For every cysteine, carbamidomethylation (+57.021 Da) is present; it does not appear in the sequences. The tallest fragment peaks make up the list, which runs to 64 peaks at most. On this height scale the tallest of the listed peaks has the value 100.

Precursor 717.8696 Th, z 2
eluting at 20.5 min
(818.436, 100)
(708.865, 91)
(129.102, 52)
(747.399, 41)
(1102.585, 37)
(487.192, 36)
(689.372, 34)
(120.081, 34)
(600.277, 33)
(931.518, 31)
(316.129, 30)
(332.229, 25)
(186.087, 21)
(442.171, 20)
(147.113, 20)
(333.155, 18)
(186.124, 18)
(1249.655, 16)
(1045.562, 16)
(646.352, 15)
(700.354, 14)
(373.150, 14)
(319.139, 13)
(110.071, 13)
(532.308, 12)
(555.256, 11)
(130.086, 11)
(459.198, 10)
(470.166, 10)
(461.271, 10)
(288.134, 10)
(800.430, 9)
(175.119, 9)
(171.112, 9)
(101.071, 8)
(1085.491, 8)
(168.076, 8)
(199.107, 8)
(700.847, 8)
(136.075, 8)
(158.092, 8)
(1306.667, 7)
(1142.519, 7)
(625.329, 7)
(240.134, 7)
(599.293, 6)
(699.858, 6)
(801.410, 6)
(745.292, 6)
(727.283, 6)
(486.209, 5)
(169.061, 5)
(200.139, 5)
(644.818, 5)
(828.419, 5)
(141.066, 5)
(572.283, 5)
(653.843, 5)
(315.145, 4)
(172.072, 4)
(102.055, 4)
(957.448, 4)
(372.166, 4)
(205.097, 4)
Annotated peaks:
m/z 147.113: y1 +K
m/z 332.229: y3 +GK
m/z 461.271: y4 +E
m/z 532.308: y5 +A
m/z 646.352: y6 +N
m/z 747.399: y7 +T
m/z 818.436: y8 +A
m/z 931.518: y9 +I
m/z 1045.562: y10 +N
m/z 1102.585: y11 +G
m/z 1249.655: y12 +F
m/z 625.329: y12^2
m/z 1306.667: y13 +G
m/z 653.843: y13^2
m/z 186.087: b2 +QG
m/z 333.155: b3 +F
m/z 644.818: b13^2
m/z 129.102: y1-18
m/z 130.086: y1-17
m/z 800.430: y8-18
m/z 801.410: y8-17
m/z 168.076: b2-18
m/z 169.061: b2-17
m/z 315.145: b3-18
m/z 316.129: b3-17
m/z 372.166: b4-18
m/z 373.150: b4-17
m/z 486.209: b5-18
m/z 487.192: b5-17
m/z 599.293: b6-18
m/z 600.277: b6-17
m/z 957.448: b10-17
m/z 1085.491: b11-18
m/z 1142.519: b12-18
m/z 101.071: a1
m/z 158.092: a2
m/z 708.865: precursor-18^2
m/z 172.072: internal GN
m/z 186.124: internal GK
m/z 205.097: internal GF
m/z 319.139: internal FGN
m/z 102.055: Imm-E
m/z 120.081: Imm-F
Peptide: QGFGNIATNAEGKK
Est. probability: 0.99
PTMs: none
Chemical formula: C61H99N19O21
Calculated monoisotopic mass: 1433.7263 Da
Share of listed intensity explained: 80%

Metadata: Peptides were produced with trypsin as the protease. Acquisition instrument: Q Exactive HF-X.